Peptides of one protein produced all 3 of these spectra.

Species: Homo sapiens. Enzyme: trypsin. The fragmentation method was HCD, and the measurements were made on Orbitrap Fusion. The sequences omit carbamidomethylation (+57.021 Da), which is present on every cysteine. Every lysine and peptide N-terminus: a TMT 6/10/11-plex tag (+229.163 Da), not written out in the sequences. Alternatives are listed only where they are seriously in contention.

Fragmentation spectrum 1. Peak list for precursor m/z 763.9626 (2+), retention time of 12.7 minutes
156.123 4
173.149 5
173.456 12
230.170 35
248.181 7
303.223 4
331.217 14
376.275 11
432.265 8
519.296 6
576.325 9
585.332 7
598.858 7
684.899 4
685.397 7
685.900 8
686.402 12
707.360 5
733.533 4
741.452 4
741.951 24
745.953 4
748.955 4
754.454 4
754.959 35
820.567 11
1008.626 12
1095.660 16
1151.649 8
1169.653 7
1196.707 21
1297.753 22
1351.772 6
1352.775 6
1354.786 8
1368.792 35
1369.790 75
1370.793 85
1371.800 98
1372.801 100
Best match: TTSGMSKK
Confidence: confident
Matched peaks: 230.170 is whole tag, 303.223 is a1, 331.217 is b1, 376.275 is y1, 432.265 is b2, 519.296 is b3, 576.325 is b4, 598.858 is y7^2, 707.360 is b5, 733.533 is y2, 754.959 is prec-H2O^2, 820.567 is y3, 1008.626 is y5, 1095.660 is y6, 1151.649 is b7, 1196.707 is y7

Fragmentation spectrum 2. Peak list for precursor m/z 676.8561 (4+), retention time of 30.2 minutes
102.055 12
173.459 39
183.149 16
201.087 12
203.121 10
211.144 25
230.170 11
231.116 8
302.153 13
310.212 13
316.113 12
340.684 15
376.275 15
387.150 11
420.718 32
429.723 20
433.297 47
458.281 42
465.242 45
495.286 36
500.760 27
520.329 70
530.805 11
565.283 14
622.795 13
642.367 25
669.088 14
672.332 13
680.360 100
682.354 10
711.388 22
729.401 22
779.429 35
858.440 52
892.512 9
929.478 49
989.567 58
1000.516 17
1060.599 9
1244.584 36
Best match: EVPSSEAAEDVMVAAPLVCSGK
Confidence: confident
Matched peaks: 102.055 is immonium E, 183.149 is internal PL-CO, 201.087 is internal EA, 203.121 is internal VM-CO, 211.144 is internal PL, 230.170 is whole tag, 231.116 is internal VM, 302.153 is internal MVA, 310.212 is internal PLV, 316.113 is internal AED, 340.684 is y4^2, 376.275 is y1, 387.150 is internal AAED, 433.297 is y2, 458.281 is b2, 495.286 is y7^2, 520.329 is y3, 530.805 is y8^2, 642.367 is b4, 680.360 is y4, 711.388 is b5-H2O, 729.401 is b5, 779.429 is y5, 858.440 is b6, 892.512 is y6, 929.478 is b7, 989.567 is y7, 1000.516 is b8, 1060.599 is y8, 1244.584 is b10

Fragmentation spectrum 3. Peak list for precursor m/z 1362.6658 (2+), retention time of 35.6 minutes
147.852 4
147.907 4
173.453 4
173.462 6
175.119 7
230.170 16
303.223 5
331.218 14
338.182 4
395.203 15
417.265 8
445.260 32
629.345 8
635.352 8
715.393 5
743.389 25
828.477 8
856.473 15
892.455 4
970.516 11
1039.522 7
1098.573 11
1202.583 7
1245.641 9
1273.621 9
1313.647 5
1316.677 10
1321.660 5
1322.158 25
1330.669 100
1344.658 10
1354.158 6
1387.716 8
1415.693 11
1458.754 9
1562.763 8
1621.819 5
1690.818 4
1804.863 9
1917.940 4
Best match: TNPSNINQFAAAYFQELTM(ox)YR
Confidence: confident
Matched peaks: 175.119 is y1, 230.170 is whole tag, 303.223 is a1, 331.218 is b1, 338.182 is y2, 417.265 is a2, 445.260 is b2, 629.345 is b4, 635.352 is y5-CH4SO, 715.393 is a5, 743.389 is b5, 828.477 is a6, 856.473 is b6, 892.455 is y7-CH4SO, 970.516 is b7, 1039.522 is y8-CH4SO, 1098.573 is b8, 1202.583 is y9-CH4SO, 1245.641 is b9, 1273.621 is y10-CH4SO, 1316.677 is b10, 1330.669 is prec-CH4SO^2, 1344.658 is y11-CH4SO, 1354.158 is prec-NH3^2, 1387.716 is b11, 1415.693 is y12-CH4SO, 1458.754 is b12, 1562.763 is y13-CH4SO, 1621.819 is b13, 1690.818 is y14-CH4SO, 1804.863 is y15-CH4SO, 1917.940 is y16-CH4SO

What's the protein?
Calcium-binding tyrosine phosphorylation-regulated protein (CABYR, O75952).

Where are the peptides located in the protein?
TNPSNINQFAAAYFQELTMYR (28-48), EVPSSEAAEDVMVAAPLVCSGK (208-229), TTSGMSKK (351-358).

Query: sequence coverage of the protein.
The peptides include 51 of the 493 residues of the protein (10%).